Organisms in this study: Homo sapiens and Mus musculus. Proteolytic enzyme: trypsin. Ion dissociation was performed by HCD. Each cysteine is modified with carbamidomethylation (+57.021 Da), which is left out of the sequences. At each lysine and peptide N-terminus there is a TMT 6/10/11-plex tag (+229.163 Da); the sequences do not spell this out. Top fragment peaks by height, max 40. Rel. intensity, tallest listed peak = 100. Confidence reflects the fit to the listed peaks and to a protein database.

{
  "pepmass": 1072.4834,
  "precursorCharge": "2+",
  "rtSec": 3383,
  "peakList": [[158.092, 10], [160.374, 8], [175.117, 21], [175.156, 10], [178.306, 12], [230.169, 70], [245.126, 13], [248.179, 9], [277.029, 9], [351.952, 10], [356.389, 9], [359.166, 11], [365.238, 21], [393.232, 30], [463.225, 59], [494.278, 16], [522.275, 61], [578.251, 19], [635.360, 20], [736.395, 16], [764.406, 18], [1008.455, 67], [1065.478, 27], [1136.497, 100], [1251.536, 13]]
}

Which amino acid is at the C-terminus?
That is arginine (R).

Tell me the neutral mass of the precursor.
Mass (neutral) 2142.952 Da, computed as (m/z − 1.00728) × 2.

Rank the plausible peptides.
YELEEDGAPFGEDSNSR
ID confidence: 99%

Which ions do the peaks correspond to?
* 175.12 = y1
* 463.23 = y4
* 578.25 = y5
* 1136.50 = y11
* 1251.54 = y12
* 393.23 = b1
* 522.28 = b2
* 635.36 = b3
* 764.41 = b4
* 1008.46 = b6
* 1065.48 = b7
* 158.09 = y1-NH3
* 245.13 = y2-NH3
* 359.17 = y3-NH3
* 365.24 = a1
* 494.28 = a2
* 230.17 = tag ion